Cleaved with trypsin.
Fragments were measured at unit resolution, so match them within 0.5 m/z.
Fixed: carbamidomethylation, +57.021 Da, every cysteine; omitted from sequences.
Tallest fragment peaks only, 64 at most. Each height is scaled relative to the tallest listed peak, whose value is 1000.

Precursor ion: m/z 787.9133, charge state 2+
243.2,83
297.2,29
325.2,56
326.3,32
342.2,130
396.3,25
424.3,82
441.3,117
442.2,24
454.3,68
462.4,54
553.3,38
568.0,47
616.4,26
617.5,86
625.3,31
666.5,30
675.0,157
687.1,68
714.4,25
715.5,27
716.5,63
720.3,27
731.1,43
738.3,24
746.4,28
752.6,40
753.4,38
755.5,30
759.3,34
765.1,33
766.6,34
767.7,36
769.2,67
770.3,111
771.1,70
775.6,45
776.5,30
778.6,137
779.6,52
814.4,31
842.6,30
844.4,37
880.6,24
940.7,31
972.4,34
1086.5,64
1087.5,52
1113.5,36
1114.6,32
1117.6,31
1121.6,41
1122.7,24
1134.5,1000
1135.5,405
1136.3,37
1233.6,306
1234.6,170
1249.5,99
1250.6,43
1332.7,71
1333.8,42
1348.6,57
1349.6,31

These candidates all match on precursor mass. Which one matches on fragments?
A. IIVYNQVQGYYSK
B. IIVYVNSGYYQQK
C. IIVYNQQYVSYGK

Candidate C. Totals of matched b and y ions: 10 for A, 7 for B and 13 for C.

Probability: 99%
Ions assigned: b3 at 326.3; y4 at 454.3; y5 at 553.3; y10++ at 625.3; y11++ at 675.0; b6-NH3 at 714.4; parent-H2O++ at 778.6; y7 at 844.4; y8 at 972.4; y9 at 1086.5; y9 M+1 at 1087.5; b9 at 1121.6; b9 M+1 at 1122.7; y10 at 1249.5; y10 M+1 at 1250.6; y11 at 1348.6; y11 M+1 at 1349.6